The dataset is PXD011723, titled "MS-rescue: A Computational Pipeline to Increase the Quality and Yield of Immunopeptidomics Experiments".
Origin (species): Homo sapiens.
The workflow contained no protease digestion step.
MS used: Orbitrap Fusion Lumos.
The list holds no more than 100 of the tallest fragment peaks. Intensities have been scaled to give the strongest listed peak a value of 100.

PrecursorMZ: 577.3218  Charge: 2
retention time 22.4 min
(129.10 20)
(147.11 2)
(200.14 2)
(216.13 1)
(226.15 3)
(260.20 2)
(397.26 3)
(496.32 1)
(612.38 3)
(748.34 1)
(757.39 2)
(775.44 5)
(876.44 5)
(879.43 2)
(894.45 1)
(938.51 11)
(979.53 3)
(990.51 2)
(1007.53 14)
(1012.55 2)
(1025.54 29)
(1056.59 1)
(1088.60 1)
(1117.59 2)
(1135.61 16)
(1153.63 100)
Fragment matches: 147.11 [y1] | 260.20 [y2] | 397.26 [y3] | 612.38 [y5] | 775.44 [y6] | 938.51 [y7] | 1025.54 [y8] | 216.13 [b2] | 757.39 [b6] | 894.45 [b7] | 1007.53 [b8] | 129.10 [y1-H2O] | 876.44 [b7-H2O] | 990.51 [b8-NH3] | 979.53 [a8] | 1153.63 [parent]
Top hit: KSYYSKHLK, 0.99
Chemical formula: C54H84N14O14 | Calculated monoisotopic mass: 1152.6291 Da | Share of listed intensity explained: 87% | Bond coverage: 7 of 8 | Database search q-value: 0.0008 | Source protein: Zinc finger protein 337 (ZNF337, Q9Y3M9) | Species: Homo sapiens | Neutral mass: 1152.629 Da